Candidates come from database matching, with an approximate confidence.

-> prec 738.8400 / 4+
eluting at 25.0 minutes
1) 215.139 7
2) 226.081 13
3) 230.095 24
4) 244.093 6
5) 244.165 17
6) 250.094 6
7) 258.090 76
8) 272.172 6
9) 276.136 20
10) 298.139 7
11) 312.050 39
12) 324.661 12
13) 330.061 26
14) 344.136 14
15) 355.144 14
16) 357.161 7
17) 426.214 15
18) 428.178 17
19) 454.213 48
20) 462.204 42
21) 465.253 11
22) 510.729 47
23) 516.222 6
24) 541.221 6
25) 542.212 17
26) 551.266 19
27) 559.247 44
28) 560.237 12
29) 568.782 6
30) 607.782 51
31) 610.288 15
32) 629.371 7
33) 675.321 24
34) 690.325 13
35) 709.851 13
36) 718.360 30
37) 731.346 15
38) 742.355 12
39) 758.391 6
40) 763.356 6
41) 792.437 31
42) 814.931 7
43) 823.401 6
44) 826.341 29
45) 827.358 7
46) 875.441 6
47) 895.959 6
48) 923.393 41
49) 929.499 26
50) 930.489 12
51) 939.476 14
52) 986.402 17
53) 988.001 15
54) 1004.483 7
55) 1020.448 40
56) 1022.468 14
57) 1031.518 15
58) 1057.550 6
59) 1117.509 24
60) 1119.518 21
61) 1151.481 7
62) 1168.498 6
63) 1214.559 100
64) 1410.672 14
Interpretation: (carb)-HYTNPSQDVTVPC(cam)PVPPPPPC(cam)C(cam)HPR (prob. 90%)
Mods: carbamylation on the N-terminus, carbamidomethylation on C13, carbamidomethylation on C21 and carbamidomethylation on C22
Calculated monoisotopic mass: 2951.3265 Da
Share of listed intensity explained: 47%
Bonds covered: 9 of 24
Observed mass: 2951.331 Da
Peak assignments: 1214.559 -> y(10), 607.782 -> y(10)++, 454.213 -> internal VPC(cam)P, 510.729 -> y(8)++, 559.247 -> y(9)++, 462.204 -> y(7)++, 923.393 -> y(7), 1020.448 -> y(8), 826.341 -> y(6), 1117.509 -> y(9), 551.266 -> internal PC(cam)PVP, 428.178 -> internal PSQD, 986.402 -> b(8), 1410.672 -> y(12), 344.136 -> b(2), 355.144 -> internal PC(cam)P, 357.161 -> internal VPC(cam), 541.221 -> b(4)-H2O, 272.172 -> y(2), 1168.498 -> b(10)-H2O

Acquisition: The sample analysed here came from Homo sapiens. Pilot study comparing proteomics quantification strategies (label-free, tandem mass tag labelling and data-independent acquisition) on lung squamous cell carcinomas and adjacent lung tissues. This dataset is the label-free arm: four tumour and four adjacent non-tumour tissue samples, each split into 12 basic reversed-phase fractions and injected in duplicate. The sample: material: lung tissue; clinical group: lung squamous cell carcinoma tumor; method: label-free LC-MS/MS, Q Exactive, basic reversed-phase fractionation; fraction: bRPLC fraction 05. Method used for fragmentation: HCD.